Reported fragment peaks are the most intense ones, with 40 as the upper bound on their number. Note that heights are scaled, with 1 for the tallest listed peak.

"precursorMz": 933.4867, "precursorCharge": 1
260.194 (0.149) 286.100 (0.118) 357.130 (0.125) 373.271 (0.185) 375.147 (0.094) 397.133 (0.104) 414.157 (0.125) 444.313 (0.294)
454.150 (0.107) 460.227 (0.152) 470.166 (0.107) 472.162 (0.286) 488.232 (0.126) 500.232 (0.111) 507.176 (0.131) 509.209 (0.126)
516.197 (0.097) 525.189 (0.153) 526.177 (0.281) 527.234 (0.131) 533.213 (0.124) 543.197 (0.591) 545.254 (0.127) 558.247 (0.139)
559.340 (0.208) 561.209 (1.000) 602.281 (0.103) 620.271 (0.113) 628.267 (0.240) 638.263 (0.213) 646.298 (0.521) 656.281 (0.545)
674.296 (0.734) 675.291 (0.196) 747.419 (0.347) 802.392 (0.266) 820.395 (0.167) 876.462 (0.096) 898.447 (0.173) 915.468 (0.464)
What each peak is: y2 (260.194) | b4 (375.147) | y4 (444.313) | b5-18 (472.162) | a6 (533.213) | b6-18 (543.197) | y5 (559.340) | b6 (561.209) | a7 (646.298) | b7-18 (656.281) | b7 (674.296) | b7 iso1 (675.291) | y7 (747.419) | b8 (802.392) | y8 (876.462) | parent-18 (915.468)
Best hit: GESTDALKL
Posterior probability: 99%
Calculated mass: 932.4815 Da
Intensity explained: 63%
Protein match: Caspase-4 (CASP4, P49662)

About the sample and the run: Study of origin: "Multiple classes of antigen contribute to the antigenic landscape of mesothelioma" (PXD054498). Sample origin: Homo sapiens. Sample details: material: pleural effusion cells; clinical group: epithelioid malignant pleural mesothelioma; extract: HLA class I peptides (W6/32 immunoprecipitation). There was no protease digestion in this experiment. Instrument of acquisition: Bruker Daltonics timsTOF series.